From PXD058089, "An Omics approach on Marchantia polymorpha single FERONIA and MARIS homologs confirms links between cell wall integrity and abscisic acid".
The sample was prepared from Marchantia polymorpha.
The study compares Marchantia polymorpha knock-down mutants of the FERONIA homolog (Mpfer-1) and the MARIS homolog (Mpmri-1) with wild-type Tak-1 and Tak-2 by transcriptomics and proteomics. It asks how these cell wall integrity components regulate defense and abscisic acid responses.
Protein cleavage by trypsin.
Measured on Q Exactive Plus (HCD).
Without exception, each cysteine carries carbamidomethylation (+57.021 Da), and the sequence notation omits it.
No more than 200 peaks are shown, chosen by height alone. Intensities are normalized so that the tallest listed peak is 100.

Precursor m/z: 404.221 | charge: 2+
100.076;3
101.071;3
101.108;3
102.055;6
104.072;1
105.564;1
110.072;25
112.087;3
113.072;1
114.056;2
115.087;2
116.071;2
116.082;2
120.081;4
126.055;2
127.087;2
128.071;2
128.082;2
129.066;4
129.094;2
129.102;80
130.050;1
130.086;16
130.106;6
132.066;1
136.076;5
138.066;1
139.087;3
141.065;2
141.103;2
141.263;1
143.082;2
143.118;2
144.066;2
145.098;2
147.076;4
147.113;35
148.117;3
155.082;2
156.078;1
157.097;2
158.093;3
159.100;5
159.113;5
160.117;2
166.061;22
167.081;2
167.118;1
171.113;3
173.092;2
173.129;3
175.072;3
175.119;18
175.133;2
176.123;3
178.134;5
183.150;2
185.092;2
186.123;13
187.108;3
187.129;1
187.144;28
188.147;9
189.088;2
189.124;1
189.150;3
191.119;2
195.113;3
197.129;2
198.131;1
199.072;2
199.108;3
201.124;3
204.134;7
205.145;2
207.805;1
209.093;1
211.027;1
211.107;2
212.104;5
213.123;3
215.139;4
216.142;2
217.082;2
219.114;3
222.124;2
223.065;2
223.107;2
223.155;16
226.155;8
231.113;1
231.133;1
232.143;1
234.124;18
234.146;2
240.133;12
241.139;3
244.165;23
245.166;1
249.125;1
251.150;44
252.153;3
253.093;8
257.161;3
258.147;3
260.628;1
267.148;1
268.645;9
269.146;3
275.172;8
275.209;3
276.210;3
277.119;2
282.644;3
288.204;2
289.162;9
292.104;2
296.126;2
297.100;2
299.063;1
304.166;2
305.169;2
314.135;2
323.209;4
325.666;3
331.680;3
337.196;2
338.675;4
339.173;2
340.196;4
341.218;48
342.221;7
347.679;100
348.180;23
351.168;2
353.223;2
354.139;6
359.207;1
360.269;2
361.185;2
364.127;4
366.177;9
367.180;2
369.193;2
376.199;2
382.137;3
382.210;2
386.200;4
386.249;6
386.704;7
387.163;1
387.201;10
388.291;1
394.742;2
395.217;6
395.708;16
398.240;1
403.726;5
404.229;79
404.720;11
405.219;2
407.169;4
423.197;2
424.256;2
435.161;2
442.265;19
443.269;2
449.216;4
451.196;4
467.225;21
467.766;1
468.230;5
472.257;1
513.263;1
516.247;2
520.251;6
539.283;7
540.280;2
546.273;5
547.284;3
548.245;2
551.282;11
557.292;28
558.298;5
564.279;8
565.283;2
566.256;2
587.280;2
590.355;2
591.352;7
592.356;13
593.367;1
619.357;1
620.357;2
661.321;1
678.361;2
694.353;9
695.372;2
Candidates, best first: {"LHDTPPK": "firm"}
Chemical formula: C36H58N10O11 | Calculated monoisotopic mass: 806.4287 Da | Intensity explained: 52% | Bonds covered: 6 of 6 | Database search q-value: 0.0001 | Source protein: Uncharacterized protein (AXG93_1865s1270, A0A176WGR3) | Organism: Marchantia polymorpha | Residues whose order the peaks leave open: none
Fragment matches: 147.11 [y1]; 244.17 [y2]; 341.22 [y3]; 442.27 [y4]; 557.29 [y5]; 694.35 [y6]; 347.68 [y6(2+)]; 251.15 [b2]; 366.18 [b3]; 467.23 [b4]; 564.28 [b5]; 282.64 [b5(2+)]; 129.10 [y1-H2O]; 130.09 [y1-NH3]; 226.16 [y2-H2O]; 323.21 [y3-H2O]; 424.26 [y4-H2O]; 213.12 [y4-NH3(2+)]; 539.28 [y5-H2O]; 338.68 [y6-H2O(2+)]; 449.22 [b4-H2O]; 223.16 [a2]; 395.22 [prec-H2O(2+)]; 395.71 [prec-NH3(2+)]; 167.12 [int PP-CO]; 171.11 [int TP-CO]; 189.09 [int DT-CO]; 195.11 [int PP]; 199.07 [int DT-H2O]; 199.11 [int TP]; 217.08 [int DT]; 253.09 [int HD]; 296.13 [int DTP-H2O]; 314.14 [int DTP]; 354.14 [int HDT]; 451.20 [int HDTP]; 101.11 [Imm-K]; 110.07 [Imm-H]; 130.11 [y1-H2O+i]; 148.12 [y1+i]; 252.15 [b2+i]; 339.17 [y6-H2O(2+)+i]; 342.22 [y3+i]; 348.18 [y6(2+)+i]; 367.18 [b3+i]; 443.27 [y4+i]; 468.23 [b4+i]; 558.30 [y5+i]; 565.28 [b5+i]